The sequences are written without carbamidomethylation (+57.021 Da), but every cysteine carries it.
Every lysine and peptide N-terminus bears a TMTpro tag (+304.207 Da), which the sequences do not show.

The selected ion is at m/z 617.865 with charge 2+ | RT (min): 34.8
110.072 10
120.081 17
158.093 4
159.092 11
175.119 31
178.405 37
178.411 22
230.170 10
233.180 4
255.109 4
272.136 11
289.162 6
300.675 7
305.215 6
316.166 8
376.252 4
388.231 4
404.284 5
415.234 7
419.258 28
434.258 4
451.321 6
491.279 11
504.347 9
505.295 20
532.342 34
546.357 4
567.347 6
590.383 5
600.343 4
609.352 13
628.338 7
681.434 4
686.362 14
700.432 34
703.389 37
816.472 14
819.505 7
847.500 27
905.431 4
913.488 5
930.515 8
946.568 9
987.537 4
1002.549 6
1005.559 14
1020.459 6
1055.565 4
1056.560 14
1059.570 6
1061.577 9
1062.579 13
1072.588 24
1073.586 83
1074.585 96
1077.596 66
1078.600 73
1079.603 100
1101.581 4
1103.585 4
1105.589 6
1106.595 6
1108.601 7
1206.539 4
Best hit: NLPAFVNR (0.99)
Modifications: only the fixed ones; Formula: C50[13C]7H92N14[15N]2O14; Calculated monoisotopic mass: 1233.7154 Da; Intensity explained: 30%; Species: Homo sapiens; Measured neutral mass: 1233.715 Da; Order not shown by the fragments: P3-A4
Explained peaks:
175.12: y1
289.16: y2
388.23: y3
703.39: y6
816.47: y7
419.26: b1
532.34: b2
700.43: b4
847.50: b5
946.57: b6
158.09: y1-NH3
272.14: y2-NH3
686.36: y6-NH3
504.35: a2
819.51: a5
609.35: p-NH3²⁺
316.17: int. PAF
415.23: int. PAFV
120.08: immonium F
305.22: whole tag

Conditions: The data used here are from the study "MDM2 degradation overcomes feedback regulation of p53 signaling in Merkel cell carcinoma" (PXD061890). The biological source of the sample is Homo sapiens. The peptides result from digestion with trypsin. Acquired on Orbitrap Fusion Lumos with HCD.